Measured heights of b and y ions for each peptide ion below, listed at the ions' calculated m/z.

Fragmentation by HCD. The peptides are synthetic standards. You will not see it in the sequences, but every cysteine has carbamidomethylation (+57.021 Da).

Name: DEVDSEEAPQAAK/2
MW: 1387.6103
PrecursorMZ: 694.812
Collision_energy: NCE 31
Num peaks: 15
147.113 6 y1
218.150 6 y2
245.077 100 b2
289.187 7 y3
344.145 12 b3
459.172 7 b4
514.298 52 y5
523.243 2 y10(2+)
572.778 3 y11(2+)
585.336 22 y6
714.378 25 y7
843.421 16 y8
930.453 33 y9
1045.480 56 y10
1144.548 11 y11

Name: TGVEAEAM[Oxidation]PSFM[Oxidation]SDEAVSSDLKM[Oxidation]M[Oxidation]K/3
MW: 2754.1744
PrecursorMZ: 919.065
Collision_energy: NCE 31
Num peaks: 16
147.113 7 y1
159.076 32 b2
258.145 61 b3
294.148 17 y2
387.187 33 b4
441.184 21 y3
458.225 24 b5
587.267 18 b6
658.304 29 b7
682.363 21 y5
884.422 20 y7
971.454 72 y8
975.928 100 y17(2+)
1049.446 12 y18(2+)
1070.522 16 y9
1270.602 17 y11

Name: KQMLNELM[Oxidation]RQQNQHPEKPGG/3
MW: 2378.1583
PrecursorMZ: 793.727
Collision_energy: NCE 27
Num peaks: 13
230.114 100 y3
358.208 22 y4
584.304 52 y6
721.363 13 y7
744.371 18 b6
761.863 25 y13(2+)
898.438 54 b14(2+)
939.947 17 y16(2+)
996.489 21 y17(2+)
1011.486 28 b16(2+)
1062.010 67 y18(2+)
1075.533 57 b17(2+)
1126.039 50 y19(2+)

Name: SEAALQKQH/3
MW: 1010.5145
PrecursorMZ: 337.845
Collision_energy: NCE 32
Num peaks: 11
156.077 100 y1
217.082 21 b2
284.135 19 y2
288.119 11 b3
327.190 11 y5(2+)
359.156 5 b4
362.709 10 y6(2+)
398.227 7 y7(2+)
412.230 25 y3
540.289 20 y4
653.373 19 y5

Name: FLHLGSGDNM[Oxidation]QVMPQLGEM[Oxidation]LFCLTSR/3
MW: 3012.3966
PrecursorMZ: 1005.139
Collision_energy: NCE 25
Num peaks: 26
175.119 5 y1
262.151 7 y2
363.199 6 y3
476.283 4 y4
608.774 17 b11(2+)
636.313 15 y5
658.309 32 b12(2+)
671.828 6 y11(2+)
723.829 19 b13(2+)
783.382 14 y6
784.384 100 y13(2+)
827.405 9 b8
836.385 4 b15(2+)
849.904 23 y14(2+)
892.927 12 b16(2+)
896.466 6 y7
921.437 4 b17(2+)
963.468 4 y16(2+)
1043.501 9 y8
1059.476 5 b19(2+)
1229.565 30 y10
1315.610 19 b12
1342.649 11 y11
1446.650 44 b13
1567.761 45 y13
1698.801 8 y14

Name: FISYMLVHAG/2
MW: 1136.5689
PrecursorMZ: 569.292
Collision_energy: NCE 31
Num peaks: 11
261.160 42 b2
284.135 100 y3
348.192 11 b3
383.204 23 y4
395.699 2 y7(2+)
496.288 14 y5
627.328 24 y6
790.392 15 y7
877.424 94 y8
990.508 6 y9
991.507 1 b8

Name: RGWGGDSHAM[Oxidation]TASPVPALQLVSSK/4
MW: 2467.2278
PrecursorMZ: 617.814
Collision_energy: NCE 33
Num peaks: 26
147.113 15 y1
229.119 4 b4(2+)
234.145 11 y2
285.128 3 b8(3+)
321.177 22 y3
331.198 5 y6(2+)
387.740 4 y7(2+)
420.245 15 y4
427.189 6 b8(2+)
444.191 6 b13(3+)
462.707 10 b9(2+)
471.785 100 y9(2+)
533.329 20 y5
536.225 32 b10(2+)
586.749 32 b11(2+)
622.267 34 b12(2+)
629.279 14 b6
661.388 21 y6
665.783 100 b13(2+)
714.310 15 b14(2+)
763.844 35 b15(2+)
774.472 25 y7
845.509 23 y8
853.370 8 b8
942.562 77 y9
1330.559 5 b13

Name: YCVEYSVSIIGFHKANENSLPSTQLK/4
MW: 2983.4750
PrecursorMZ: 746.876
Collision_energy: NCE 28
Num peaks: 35
147.113 8 y1
260.197 4 y2
324.101 49 b2
337.198 20 y6(2+)
388.255 3 y3
423.170 9 b3
489.303 3 y4
552.212 10 b4
576.335 7 y5
628.671 4 y17(3+)
673.388 100 y6
695.376 4 y19(3+)
715.386 7 y13(2+)
757.409 6 y21(3+)
783.915 6 y14(2+)
786.472 5 y7
802.308 4 b6
811.764 8 y22(3+)
854.778 4 y23(3+)
857.450 5 y15(2+)
873.504 6 y8
877.932 4 b15(2+)
885.960 32 y16(2+)
887.801 14 y24(3+)
941.144 3 y25(3+)
942.502 28 y17(2+)
999.044 8 y18(2+)
1042.560 22 y19(2+)
1092.095 2 y20(2+)
1135.611 5 y21(2+)
1217.142 8 y22(2+)
1230.632 3 y11
1281.664 4 y23(2+)
1301.670 7 y12
1429.765 3 y13

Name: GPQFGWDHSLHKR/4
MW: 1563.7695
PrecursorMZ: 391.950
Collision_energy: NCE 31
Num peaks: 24
155.081 24 b2
175.119 29 y1
220.640 12 y3(2+)
259.821 9 y6(3+)
277.182 2 y4(2+)
283.140 5 b3
298.163 5 y7(3+)
303.214 24 y2
320.698 12 y5(2+)
360.190 7 y8(3+)
379.197 27 y9(3+)
389.228 65 y6(2+)
428.220 14 y10(3+)
430.208 5 b4
440.273 23 y3
446.741 57 y7(2+)
503.257 2 y12(3+)
539.781 22 y8(2+)
553.357 18 y4
568.291 100 y9(2+)
640.389 38 y5
641.826 13 y10(2+)
777.448 7 y6
892.475 5 y7

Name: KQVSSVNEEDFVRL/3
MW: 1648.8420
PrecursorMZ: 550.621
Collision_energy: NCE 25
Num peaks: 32
132.102 19 y1
257.161 3 b2
267.674 6 y4(2+)
288.203 33 y2
315.184 1 b6(2+)
325.187 5 y5(2+)
356.229 29 b3
372.206 8 b7(2+)
387.271 35 y3
389.708 1 y6(2+)
436.727 22 b8(2+)
443.261 9 b4
454.230 4 y7(2+)
501.249 7 b9(2+)
511.251 12 y8(2+)
530.293 35 b5
534.340 45 y4
558.762 6 b10(2+)
560.785 1 y9(2+)
629.362 61 b6
647.817 1 y11(2+)
649.367 100 y5
681.830 1 b12(2+)
697.352 1 y12(2+)
743.405 30 b7
759.881 11 b13(2+)
778.409 44 y6
872.447 18 b8
907.452 17 y7
1001.490 2 b9
1021.495 8 y8
1116.517 3 b10

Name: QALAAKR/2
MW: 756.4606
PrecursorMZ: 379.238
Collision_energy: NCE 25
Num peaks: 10
175.119 48 y1
200.103 10 b2
223.148 15 y4(2+)
279.690 38 y5(2+)
303.214 11 y2
313.187 7 b3
374.251 49 y3
445.288 82 y4
558.372 100 y5
629.409 14 y6

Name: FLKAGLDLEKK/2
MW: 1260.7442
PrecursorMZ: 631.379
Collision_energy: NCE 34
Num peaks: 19
147.113 30 y1
261.160 11 b2
275.208 34 y2
389.255 4 b3
404.250 6 y3
437.256 4 y8(2+)
460.292 22 b4
501.303 50 y9(2+)
517.334 18 y4
557.845 11 y10(2+)
630.397 3 b6
632.361 13 y5
745.424 17 b7
802.467 46 y7
873.504 100 y8
987.551 6 b9
1001.599 61 y9
1114.683 4 y10
1115.646 5 b10